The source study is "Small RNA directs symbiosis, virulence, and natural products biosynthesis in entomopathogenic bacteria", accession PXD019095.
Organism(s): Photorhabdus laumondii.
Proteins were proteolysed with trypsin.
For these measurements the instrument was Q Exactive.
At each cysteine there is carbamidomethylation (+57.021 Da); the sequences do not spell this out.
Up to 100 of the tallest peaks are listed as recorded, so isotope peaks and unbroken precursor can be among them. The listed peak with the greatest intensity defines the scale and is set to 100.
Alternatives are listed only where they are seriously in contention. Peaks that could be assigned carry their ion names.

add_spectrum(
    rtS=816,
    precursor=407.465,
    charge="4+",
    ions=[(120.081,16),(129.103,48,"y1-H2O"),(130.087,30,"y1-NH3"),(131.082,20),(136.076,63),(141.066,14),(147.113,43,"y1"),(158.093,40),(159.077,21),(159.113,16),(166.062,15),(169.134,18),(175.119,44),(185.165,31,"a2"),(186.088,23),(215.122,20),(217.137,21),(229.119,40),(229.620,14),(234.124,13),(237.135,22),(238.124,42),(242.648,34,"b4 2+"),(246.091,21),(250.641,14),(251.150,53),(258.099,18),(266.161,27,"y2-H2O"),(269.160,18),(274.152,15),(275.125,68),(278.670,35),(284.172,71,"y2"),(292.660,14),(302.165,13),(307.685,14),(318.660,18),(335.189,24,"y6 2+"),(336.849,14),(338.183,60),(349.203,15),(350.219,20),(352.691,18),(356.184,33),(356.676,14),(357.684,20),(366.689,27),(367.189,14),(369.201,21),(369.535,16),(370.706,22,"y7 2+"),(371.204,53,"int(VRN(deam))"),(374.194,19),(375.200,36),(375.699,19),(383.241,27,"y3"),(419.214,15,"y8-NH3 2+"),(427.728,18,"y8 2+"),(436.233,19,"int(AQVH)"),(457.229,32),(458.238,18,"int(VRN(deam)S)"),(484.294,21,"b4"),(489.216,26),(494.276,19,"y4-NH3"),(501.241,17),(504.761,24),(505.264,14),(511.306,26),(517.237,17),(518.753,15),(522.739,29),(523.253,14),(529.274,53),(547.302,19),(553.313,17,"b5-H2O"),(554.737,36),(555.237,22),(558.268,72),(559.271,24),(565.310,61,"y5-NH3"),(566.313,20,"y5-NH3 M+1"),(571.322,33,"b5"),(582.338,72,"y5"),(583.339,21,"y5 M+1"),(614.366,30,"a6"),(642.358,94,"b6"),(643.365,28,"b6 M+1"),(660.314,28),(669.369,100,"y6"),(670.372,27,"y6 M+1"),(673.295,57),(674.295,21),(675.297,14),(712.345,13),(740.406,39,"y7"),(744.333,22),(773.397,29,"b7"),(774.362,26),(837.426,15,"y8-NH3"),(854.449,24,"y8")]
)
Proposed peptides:
- IVRN(deam)SAMNASAQVHK, probability 90%
Theoretical neutral mass: 1625.8308 Da; Measured neutral mass: 1625.831 Da